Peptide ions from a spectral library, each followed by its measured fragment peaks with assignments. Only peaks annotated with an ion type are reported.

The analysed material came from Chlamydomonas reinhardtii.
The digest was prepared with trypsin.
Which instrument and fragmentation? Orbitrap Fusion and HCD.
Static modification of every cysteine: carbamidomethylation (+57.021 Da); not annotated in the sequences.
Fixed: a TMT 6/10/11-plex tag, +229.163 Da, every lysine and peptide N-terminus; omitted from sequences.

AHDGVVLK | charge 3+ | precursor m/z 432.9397
110.072	3	imm(H)
173.056	1	int(DG)
219.637	15	b2²⁺
230.171	11	tag ion
272.125	1	int(DGV)
273.213	2	a1
277.151	32	b3²⁺
301.208	7	b1
305.661	80	b4²⁺
355.196	13	b5²⁺
359.253	1	y1-NH3
376.276	65	y1
404.729	1	b6²⁺
410.273	3	a2
438.267	11	b2
489.361	100	y2
553.294	13	b3
588.430	56	y3
610.316	39	b4
681.390	16	a5
687.501	3	y4
691.373	2	b5-H2O
709.386	25	b5
744.521	3	y5
808.454	3	b6
Assignment confidence: 99%

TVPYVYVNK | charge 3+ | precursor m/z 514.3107
136.076	61	imm(Y)
230.171	32	tag ion
235.145	16	int(YV-CO)
263.139	4	int(YV)
331.217	5	b1
376.276	100	y1
430.285	44	b2
473.295	8	y2-NH3
490.319	96	y2
589.387	34	y3
662.406	17	a4
690.403	82	b4
752.456	28	y4
761.477	18	a5
789.472	73	b5
934.521	42	b6-H2O
952.532	20	b6
Assignment confidence: 99%